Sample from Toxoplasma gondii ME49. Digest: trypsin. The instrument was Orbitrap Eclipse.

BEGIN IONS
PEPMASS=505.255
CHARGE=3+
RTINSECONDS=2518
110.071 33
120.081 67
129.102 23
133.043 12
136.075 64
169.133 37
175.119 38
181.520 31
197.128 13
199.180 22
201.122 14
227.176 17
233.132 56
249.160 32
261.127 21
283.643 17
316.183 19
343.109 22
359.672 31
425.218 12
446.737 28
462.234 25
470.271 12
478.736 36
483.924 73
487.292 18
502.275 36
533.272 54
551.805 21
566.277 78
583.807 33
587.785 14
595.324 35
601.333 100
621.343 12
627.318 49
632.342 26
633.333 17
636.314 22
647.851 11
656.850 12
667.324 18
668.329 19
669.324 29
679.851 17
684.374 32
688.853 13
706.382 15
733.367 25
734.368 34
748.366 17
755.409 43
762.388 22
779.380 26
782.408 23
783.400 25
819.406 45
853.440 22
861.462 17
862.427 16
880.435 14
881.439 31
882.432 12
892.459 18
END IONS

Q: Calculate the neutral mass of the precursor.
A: The neutral mass is 1512.743 Da, from (m/z − 1.00728) × 3.

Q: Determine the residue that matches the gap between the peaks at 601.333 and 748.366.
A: The residue mass of methionine (M) with oxidation is 147.035, which matches the gap of 147.033.

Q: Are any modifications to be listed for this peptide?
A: Yes, the peptide is modified: oxidation on M1 and oxidation on M8.

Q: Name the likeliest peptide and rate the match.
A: M(+15.99)LSPLHAM(+15.99)PSLER (prob. 99%)

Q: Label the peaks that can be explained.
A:
110.071 → immonium H
175.119 → y_1
197.128 → b_2-CH4SO
233.132 → a_2
261.127 → b_2
446.737 → y_8-CH4SO++
478.736 → y_8++
483.924 → precursor-CH4SO+++
551.805 → y_10-CH4SO++
566.277 → PLHAM(+15.99) internal
583.807 → y_10++
595.324 → y_11-CH4SO++
601.333 → y_5
627.318 → y_11++
748.366 → y_6
755.409 → y_7-CH4SO
819.406 → y_7
892.459 → y_8-CH4SO
Probably co-isolated: ASRPSSFFVAETGR [z=3] - y_4 462.234, y_5 533.272, y_6 632.342, b_7 733.367, b_8 880.435